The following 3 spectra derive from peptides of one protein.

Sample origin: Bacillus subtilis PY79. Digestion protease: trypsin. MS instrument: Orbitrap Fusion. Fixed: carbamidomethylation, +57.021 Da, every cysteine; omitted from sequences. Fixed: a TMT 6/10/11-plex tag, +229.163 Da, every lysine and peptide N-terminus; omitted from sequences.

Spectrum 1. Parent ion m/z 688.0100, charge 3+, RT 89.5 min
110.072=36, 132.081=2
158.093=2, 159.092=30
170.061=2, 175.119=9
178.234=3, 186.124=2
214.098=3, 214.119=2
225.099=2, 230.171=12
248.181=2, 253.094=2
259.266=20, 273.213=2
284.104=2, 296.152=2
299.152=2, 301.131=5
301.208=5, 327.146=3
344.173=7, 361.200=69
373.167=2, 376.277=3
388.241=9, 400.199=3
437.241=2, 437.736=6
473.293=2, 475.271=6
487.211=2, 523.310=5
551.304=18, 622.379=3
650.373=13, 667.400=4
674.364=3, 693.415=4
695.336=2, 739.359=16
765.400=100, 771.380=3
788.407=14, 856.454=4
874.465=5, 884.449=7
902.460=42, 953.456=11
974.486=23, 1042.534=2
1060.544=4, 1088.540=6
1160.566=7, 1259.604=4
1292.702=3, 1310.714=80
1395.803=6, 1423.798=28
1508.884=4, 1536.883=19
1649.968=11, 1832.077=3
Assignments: 110.072 imm(H), 158.093 y1-NH3, 159.092 imm(W), 175.119 y1, 186.124 internal NV-CO, 214.119 internal NV, 225.099 internal DH-CO, 230.171 tag ion, 253.094 internal DH, 273.213 a1, 301.131 internal WN, 301.208 b1, 344.173 y2-NH3, 361.200 y2, 373.167 internal WW, 388.241 b2, 400.199 internal WNV, 487.211 internal WWN, 523.310 a3, 551.304 b3, 622.379 a4, 650.373 b4, 674.364 y5, 765.400 b5, 771.380 y6-NH3, 788.407 y6, 874.465 a6, 884.449 b6-H2O, 902.460 b6, 974.486 y7, 1060.544 a7, 1088.540 b7, 1160.566 y8
What it could be:
1. ASYVDHWWNVVDWR - confident

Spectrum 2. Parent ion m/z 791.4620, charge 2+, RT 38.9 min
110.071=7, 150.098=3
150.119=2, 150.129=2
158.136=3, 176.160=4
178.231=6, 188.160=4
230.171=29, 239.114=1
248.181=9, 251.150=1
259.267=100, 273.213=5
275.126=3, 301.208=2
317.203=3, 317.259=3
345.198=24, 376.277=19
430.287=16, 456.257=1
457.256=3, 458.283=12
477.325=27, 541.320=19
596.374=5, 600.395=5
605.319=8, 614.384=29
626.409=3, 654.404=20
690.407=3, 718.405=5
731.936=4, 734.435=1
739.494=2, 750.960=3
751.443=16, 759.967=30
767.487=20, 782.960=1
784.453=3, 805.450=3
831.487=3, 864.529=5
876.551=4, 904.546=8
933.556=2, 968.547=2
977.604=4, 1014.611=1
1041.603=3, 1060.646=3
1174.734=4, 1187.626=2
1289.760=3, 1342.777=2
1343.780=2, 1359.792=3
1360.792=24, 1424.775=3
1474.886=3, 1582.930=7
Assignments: 110.071 imm(H), 230.171 tag ion, 317.203 a1, 345.198 b1, 376.277 y1, 430.287 a2, 458.283 b2, 477.325 y2, 541.320 b3-CH4SO, 596.374 y3-H2O, 605.319 b3, 614.384 y3, 654.404 b4-CH4SO, 690.407 a4, 718.405 b4, 751.443 y4, 767.487 b5-CH4SO, 831.487 b5, 864.529 y5, 904.546 b6-CH4SO, 968.547 b6, 977.604 y6, 1041.603 b7-CH4SO, 1060.646 y7-CH4SO
What it could be:
1. DIM(+15.99)ILHHTK - confident

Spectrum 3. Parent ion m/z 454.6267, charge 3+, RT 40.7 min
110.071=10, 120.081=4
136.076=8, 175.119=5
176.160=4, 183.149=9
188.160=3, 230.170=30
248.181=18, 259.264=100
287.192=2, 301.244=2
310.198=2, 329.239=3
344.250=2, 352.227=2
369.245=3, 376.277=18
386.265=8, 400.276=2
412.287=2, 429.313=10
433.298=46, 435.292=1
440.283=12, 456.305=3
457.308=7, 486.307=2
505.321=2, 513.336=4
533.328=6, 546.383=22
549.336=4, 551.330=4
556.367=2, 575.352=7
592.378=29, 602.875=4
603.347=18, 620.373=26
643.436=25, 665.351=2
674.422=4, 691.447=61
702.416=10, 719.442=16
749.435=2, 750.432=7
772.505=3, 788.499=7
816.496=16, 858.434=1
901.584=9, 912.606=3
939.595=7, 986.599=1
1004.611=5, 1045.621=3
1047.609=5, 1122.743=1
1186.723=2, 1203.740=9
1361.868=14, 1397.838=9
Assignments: 136.076 imm(Y), 230.170 tag ion, 376.277 y1, 429.313 a2, 433.298 y2, 440.283 b2-NH3, 457.308 b2, 546.383 y3, 592.378 a3, 603.347 b3-NH3, 620.373 b3, 643.436 y4, 691.447 a4, 702.416 b4-NH3, 719.442 b4, 788.499 a5, 816.496 b5, 986.599 b7, 1361.868 precursor
What it could be:
1. RAYVPIGK - confident

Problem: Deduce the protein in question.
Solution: Probable superoxide dismutase [Fe] (sodF, O35023).

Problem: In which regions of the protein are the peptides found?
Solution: RAYVPIGK (72-79), DIMILHHTK (99-107), ASYVDHWWNVVDWR (251-264).

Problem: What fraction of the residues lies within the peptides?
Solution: The covered part amounts to 31 of 281 residues (11%).